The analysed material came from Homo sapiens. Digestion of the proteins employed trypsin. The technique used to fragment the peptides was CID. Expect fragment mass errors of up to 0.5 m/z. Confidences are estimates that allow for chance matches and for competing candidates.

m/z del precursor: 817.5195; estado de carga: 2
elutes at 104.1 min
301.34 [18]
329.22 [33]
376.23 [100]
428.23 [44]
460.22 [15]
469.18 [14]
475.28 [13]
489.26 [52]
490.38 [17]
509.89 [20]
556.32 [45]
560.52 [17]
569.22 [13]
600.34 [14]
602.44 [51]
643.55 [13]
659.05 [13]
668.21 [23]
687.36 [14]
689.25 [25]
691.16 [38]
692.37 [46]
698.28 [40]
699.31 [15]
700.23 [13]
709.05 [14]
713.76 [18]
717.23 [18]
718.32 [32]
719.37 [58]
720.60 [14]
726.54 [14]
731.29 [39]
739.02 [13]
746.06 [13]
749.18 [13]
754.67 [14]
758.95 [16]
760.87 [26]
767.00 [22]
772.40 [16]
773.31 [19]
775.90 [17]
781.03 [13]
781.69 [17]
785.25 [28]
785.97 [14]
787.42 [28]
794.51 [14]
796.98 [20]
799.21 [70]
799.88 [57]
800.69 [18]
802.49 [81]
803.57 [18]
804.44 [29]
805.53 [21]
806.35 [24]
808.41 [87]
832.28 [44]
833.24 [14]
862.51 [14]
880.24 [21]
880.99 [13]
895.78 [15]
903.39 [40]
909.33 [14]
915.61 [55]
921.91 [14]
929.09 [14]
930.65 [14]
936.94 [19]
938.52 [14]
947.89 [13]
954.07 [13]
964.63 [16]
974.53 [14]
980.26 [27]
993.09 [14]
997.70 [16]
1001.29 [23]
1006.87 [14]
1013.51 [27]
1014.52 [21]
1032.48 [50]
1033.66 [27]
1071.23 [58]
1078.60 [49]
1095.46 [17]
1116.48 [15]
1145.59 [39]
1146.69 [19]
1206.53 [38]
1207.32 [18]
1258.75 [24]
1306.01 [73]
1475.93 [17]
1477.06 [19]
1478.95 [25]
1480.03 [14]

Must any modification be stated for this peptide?
Yes. Modification(s): a TMT 6/10/11-plex tag on the N-terminus and a TMT 6/10/11-plex tag on K10.

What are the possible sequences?
1. [+229.1629]-VVQYLAELLK[+229.1629]	high

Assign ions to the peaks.
b1 (329.22), y1 (376.23), b2 (428.23), y2 (489.26), y2 isotope (490.38), b3 (556.32), y3 (602.44), b4 (719.37), y4 (731.29), y5 (802.49), y5 isotope (803.57), parent-H2O^2+ (808.41), b6 (903.39), y6 (915.61), b7 (1032.48), b7 isotope (1033.66), y7 (1078.60), b8 (1145.59), b8 isotope (1146.69), y8 (1206.53), b9 (1258.75)

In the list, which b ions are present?
b1, b2, b3, b4, b6, b7, b8 and b9.

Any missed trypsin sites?
No.